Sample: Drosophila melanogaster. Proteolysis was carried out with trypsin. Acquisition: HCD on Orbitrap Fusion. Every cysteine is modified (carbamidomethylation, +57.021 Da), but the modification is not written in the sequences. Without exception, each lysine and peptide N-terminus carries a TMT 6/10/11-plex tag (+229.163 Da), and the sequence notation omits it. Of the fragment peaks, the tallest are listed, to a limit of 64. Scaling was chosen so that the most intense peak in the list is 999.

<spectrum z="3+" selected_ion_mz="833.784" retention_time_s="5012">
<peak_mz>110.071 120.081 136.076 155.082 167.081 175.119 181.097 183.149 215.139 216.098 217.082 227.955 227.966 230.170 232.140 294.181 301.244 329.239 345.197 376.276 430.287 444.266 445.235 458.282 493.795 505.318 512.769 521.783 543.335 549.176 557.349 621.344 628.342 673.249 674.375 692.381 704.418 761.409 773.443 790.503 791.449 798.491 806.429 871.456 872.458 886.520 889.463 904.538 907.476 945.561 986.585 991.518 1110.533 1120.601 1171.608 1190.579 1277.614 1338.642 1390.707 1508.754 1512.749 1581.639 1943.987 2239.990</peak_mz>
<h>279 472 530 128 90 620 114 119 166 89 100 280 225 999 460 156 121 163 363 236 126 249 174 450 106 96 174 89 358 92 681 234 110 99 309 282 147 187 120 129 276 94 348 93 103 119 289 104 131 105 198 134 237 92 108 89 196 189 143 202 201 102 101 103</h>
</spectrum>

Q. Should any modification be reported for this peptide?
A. No reportable modification.

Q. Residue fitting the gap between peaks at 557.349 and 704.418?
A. Taking the difference yields 147.069, in agreement with phenylalanine (F), residue mass 147.068.

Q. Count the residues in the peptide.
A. 17 residues in total.

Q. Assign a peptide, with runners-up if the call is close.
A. DLVFSLESEYTPLKEDR (99%)

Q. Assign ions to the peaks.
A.
ion	m/z
immonium F	120.08
immonium Y	136.08
y1+	175.12
tag ion	230.17
b1+	345.20
a2+	430.29
b2+	458.28
y6++	493.80
b3+	557.35
b4+	704.42
b5-H2O+	773.44
b5+	791.45
b6-H2O+	886.52
y13-H2O++	889.46
b6+	904.54
y6+	986.59
b8+	1120.60

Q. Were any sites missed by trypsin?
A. The missed-cleavage count is 1, with no cut after K14.

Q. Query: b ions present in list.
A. b1, b2, b3, b4, b5, b6 and b8.

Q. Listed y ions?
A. y1 and y6.

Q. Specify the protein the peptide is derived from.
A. Unconventional myosin ID (Myo31DF, Q23978), residues 926 to 942.